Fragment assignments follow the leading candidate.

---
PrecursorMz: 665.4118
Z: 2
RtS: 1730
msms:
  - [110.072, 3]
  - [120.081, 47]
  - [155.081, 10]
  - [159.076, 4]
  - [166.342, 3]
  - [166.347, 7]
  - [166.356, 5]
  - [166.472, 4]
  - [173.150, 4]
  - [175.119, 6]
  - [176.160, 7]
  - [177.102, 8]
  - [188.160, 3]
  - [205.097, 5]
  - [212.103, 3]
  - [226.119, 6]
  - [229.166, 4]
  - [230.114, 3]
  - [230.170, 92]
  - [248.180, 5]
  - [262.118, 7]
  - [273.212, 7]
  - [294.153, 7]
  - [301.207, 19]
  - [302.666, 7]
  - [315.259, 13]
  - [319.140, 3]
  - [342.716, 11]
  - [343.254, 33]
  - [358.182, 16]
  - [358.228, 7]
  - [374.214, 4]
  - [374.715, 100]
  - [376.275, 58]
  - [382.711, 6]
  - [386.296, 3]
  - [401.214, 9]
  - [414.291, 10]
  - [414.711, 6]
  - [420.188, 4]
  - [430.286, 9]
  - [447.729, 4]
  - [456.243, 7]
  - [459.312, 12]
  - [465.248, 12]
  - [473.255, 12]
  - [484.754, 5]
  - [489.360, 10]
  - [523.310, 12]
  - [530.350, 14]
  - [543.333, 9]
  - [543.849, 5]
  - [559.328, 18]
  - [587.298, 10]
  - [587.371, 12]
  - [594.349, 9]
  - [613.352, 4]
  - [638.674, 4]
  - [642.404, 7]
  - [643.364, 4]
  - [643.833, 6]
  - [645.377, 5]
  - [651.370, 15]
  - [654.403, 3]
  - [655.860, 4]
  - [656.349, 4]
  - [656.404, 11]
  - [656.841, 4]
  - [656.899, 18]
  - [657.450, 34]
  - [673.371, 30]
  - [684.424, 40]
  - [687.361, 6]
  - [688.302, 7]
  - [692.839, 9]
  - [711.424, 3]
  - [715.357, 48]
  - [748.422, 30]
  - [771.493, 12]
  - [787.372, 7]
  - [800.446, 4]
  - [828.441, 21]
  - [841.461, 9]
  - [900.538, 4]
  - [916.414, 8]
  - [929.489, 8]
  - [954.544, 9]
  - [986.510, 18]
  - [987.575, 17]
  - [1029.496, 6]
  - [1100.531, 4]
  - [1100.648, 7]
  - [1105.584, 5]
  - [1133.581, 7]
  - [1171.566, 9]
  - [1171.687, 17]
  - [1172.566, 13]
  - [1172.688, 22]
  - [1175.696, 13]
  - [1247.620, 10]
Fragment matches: y1 +K[TMT6plex] = 376.275, y2 +L = 489.360, y4 +PA = 657.450, y5 +N = 771.493, y6 +E = 900.538, y7 +S = 987.575, b1 +[TMT6plex]-L = 343.254, b2 +S = 430.286, b3 +E = 559.328, b4 +N = 673.371, b6 +PA = 841.461, b7 +L = 954.544, b4-NH3 = 656.349, a1 = 315.259, a4 = 645.377, prec-H2O^2+ = 656.404, prec-NH3^2+ = 656.899, whole tag = 230.170
Proposed peptides: {"[TMT6plex]-LSENPALK[TMT6plex]": "99%"}
PTMs: a TMT 6/10/11-plex tag on the N-terminus and a TMT 6/10/11-plex tag on K8
Monoisotopic mass: 1328.8069 Da
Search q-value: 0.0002
Protein: Putative glutamine transport system permease protein GlnP (DQK91_19225, A0A6P1ZBD2)
Position in protein: 156-163
Neutral mass: 1328.809 Da
Order taken from the database: P5-A6

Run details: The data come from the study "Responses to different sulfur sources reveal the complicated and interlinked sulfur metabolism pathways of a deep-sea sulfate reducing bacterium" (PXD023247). The analysed material came from Oceanidesulfovibrio marinus. The sample: run type: fraction series; strain: CS1; material: cells. Digestion: trypsin. Mass spectrometer: Q Exactive Plus. Fragmentation method: HCD.